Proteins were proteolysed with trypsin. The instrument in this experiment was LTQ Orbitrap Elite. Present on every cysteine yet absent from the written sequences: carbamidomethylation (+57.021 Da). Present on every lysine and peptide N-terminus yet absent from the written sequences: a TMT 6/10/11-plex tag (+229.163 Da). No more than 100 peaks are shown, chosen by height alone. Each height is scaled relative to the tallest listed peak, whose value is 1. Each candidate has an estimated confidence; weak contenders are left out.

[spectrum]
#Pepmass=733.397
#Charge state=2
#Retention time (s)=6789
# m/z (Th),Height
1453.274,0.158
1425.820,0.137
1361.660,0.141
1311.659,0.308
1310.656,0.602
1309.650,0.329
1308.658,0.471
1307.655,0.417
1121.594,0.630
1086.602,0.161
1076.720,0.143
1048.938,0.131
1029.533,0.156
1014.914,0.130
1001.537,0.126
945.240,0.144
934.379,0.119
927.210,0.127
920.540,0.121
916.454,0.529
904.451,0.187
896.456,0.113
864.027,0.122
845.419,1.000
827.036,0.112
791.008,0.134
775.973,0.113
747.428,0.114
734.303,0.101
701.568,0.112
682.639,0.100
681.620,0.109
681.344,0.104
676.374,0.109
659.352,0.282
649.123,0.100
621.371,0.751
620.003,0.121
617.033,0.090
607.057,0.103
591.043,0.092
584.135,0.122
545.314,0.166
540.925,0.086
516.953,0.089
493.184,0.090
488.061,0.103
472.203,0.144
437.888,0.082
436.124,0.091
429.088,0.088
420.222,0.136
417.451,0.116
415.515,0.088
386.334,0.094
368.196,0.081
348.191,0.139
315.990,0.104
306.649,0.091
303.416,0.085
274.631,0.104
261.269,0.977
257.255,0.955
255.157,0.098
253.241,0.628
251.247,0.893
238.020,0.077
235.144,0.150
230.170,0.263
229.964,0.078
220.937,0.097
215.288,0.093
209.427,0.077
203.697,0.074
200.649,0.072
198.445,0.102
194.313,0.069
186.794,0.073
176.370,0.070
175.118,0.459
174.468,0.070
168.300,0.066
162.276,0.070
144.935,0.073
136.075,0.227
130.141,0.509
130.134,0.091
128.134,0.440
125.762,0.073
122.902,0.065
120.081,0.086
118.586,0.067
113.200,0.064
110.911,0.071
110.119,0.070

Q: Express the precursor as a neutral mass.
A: It comes to 1464.779 Da, via (m/z − 1.00728) × 2.

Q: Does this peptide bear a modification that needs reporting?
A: Negative.

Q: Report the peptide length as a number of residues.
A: Length: 11 residues.

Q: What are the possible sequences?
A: DSLNADAIYVR (99%)

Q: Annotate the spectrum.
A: 128.134 reporter, 130.134 reporter, 130.141 reporter, 136.075 imm. Y, 175.118 y(1), 230.170 whole tag, 348.191 internal AIY, 420.222 y(3)-NH3, 545.314 b(3), 621.371 y(5), 659.352 b(4), 845.419 b(6), 904.451 y(8)-NH3, 916.454 b(7), 1029.533 b(8), 1121.594 y(10)

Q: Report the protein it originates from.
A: DnaJ homolog subfamily C member 7 (MGAL_10B065994, A0A8B6FTQ0), residues 192 to 202.

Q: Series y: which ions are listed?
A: y1, y5 and y10.

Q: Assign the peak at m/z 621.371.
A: Peak m/z 621.371 -> y(5): the last 5 residues (AIYVR), charge 1+.

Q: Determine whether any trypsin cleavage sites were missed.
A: None present.